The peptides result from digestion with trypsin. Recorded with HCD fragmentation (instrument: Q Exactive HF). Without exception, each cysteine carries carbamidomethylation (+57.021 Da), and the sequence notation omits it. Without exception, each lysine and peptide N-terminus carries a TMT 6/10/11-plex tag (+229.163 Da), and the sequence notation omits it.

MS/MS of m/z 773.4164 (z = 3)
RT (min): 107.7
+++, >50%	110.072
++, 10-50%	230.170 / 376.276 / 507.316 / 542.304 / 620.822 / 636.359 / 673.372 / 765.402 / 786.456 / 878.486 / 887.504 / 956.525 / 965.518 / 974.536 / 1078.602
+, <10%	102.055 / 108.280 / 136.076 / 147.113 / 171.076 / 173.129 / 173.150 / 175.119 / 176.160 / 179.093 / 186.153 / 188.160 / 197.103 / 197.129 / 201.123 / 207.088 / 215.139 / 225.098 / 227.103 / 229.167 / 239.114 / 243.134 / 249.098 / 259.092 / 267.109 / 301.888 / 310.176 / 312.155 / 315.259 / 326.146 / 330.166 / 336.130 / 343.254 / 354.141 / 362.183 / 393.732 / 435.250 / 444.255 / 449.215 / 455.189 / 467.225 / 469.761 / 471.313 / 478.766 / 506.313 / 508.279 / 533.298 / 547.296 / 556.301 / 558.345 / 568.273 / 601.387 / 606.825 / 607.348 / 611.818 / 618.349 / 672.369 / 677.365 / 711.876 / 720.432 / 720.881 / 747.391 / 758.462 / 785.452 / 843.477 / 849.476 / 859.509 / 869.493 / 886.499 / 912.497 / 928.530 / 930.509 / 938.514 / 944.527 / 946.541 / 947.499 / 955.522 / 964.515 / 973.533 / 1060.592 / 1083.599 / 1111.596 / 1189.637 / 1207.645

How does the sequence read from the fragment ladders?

The neutral mass of the precursor (m/z 773.4164, 3+) is 2317.227 Da.

The y ladder begins at 19.018 (water plus a proton) and is read from the C-terminus:
y1 376.276: +357.258 = K(+229.16)
y2 507.316: +131.040 = M
y3 636.359: +129.043 = E
y4 765.402: +129.043 = E
y5 878.486: +113.084 = L/I
y6 965.518: +87.032 = S
y7 1078.602: +113.084 = L/I
y8 1207.645: +129.043 = E
Subtracting the last y ion from MH+: 1110.59 = a gap (residues unknown)

Series: b; read from: N-terminus; start: a proton (1.007):
b1 343.254: +342.247 = L/I with the terminal +229.16
b2 471.313: +128.059 = Q
b3 558.345: +87.032 = S
b4 673.372: +115.027 = D
b5 786.456: +113.084 = L/I
b6 887.504: +101.048 = T
b7 974.536: +87.032 = S
b8 1111.596: +137.060 = H

IQSDLTSHEISLEEMK, calculated mass 2317.224 Da, is the peptide that was matched. Note that the steps do not separate L from I.

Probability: 99%
Matched peaks:
* 376.28 = y1
* 507.32 = y2
* 636.36 = y3
* 765.40 = y4
* 878.49 = y5
* 965.52 = y6
* 1078.60 = y7
* 1207.65 = y8
* 343.25 = b1
* 471.31 = b2
* 558.35 = b3
* 673.37 = b4
* 786.46 = b5
* 887.50 = b6
* 974.54 = b7
* 1111.60 = b8
* 556.30 = b8++
* 620.82 = b9++
* 677.37 = b10++
* 720.88 = b11++
* 618.35 = y3-H2O
* 747.39 = y4-H2O
* 947.50 = y6-H2O
* 1060.59 = y7-H2O
* 1189.64 = y8-H2O
* 869.49 = b6-H2O
* 956.53 = b7-H2O
* 547.30 = b8-H2O++
* 611.82 = b9-H2O++
* 711.88 = b11-H2O++
* 315.26 = a1
* 758.46 = a5
* 859.51 = a6
* 946.54 = a7
* 1083.60 = a8
* 173.13 = int(IS-CO)
* 197.10 = int(SH-CO)
* 197.13 = int(LT-H2O)
* 201.12 = int(IS)
* 207.09 = int(SH-H2O)
* 215.14 = int(LT)
* 225.10 = int(SH)
* 239.11 = int(HE-CO)
* 243.13 = int(EI)
* 249.10 = int(HE-H2O)
* 259.09 = int(EE)
* 267.11 = int(HE)
* 312.16 = int(DLT-H2O)
* 326.15 = int(TSH)
* 330.17 = int(DLT)
* 336.13 = int(SHE-H2O)
* 354.14 = int(SHE)
* 455.19 = int(TSHE)
* 467.23 = int(SHEI)
* 102.06 = imm. E
* 110.07 = imm. H
* 230.17 = tag ion